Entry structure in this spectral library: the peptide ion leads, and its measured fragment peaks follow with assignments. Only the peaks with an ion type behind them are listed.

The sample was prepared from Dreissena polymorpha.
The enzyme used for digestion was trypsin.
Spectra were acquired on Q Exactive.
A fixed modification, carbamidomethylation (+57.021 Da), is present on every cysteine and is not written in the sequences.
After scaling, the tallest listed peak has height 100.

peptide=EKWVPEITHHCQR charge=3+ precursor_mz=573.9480
1177.552 : 50 = y9
951.460 : 25 = y7
838.365 : 44 = y6
737.323 : 35 = y5
600.264 : 49 = y4
589.280 : 100 = y9^2+
580.771 : 9 = y9-17^2+
476.232 : 26 = y7^2+
463.208 : 11 = y3
444.222 : 8 = b3
426.214 : 8 = b3-18
303.177 : 7 = y2
286.154 : 9 = y2-17
240.135 : 58 = b2-18
175.119 : 91 = y1
159.091 : 15 = W immonium
129.113 : 14 = R immonium
Assignment confidence: fairly high, 90%

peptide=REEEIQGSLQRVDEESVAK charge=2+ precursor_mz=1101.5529
1916.953 : 3 = y17
1787.901 : 4 = y16
1658.874 : 9 = y15
1540.776 : 13 = b13
1523.762 : 8 = b13-17
1417.753 : 3 = y13
1170.570 : 3 = b10
1093.043 : 100 = p-17^2+
1092.551 : 42 = p-18^2+
1028.995 : 20 = b18^2+ 13C
1028.501 : 13 = b18^2+
992.978 : 7 = b17^2+
984.468 : 3 = b17-17^2+
943.954 : 4 = b16^2+ 13C
943.460 : 3 = b16^2+
929.438 : 4 = b8
899.933 : 14 = b15^2+
885.944 : 2 = y16-17^2+
835.911 : 11 = b14^2+ 13C
835.410 : 8 = b14^2+
770.887 : 55 = b13^2+
762.374 : 4 = b13-17^2+
662.335 : 23 = y6
657.322 : 3 = b5
644.331 : 2 = y6-18
544.239 : 13 = b4
415.194 : 12 = b3
404.252 : 3 = y4
286.150 : 3 = b2
218.150 : 3 = y2
Assignment confidence: high, 99%

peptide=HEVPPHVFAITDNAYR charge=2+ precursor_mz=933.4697
1599.829 : 11 = y14
1500.759 : 92 = y13
1483.730 : 5 = y13-17
1482.757 : 3 = y13-18
1403.704 : 27 = y12
1306.658 : 11 = y11
1169.591 : 24 = y10
1070.525 : 52 = y9
923.460 : 16 = y8
852.415 : 10 = y7
800.418 : 6 = y14^2+
750.884 : 100 = y13^2+
742.375 : 2 = y13-17^2+
702.357 : 12 = y12^2+
697.345 : 3 = b6
653.831 : 18 = y11^2+
578.309 : 3 = internal PPHVF
523.261 : 33 = y4
431.240 : 11 = internal VPPH
366.177 : 36 = b3
348.166 : 68 = b3-18
338.184 : 3 = y2
332.173 : 2 = internal PPH
321.156 : 3 = y2-17
267.108 : 56 = b2
249.097 : 10 = b2-18
239.114 : 9 = a2
237.135 : 11 = internal HV
235.119 : 13 = internal PH
209.141 : 8 = internal HV-28
175.119 : 20 = y1
158.092 : 2 = y1-17
Assignment confidence: high, 99%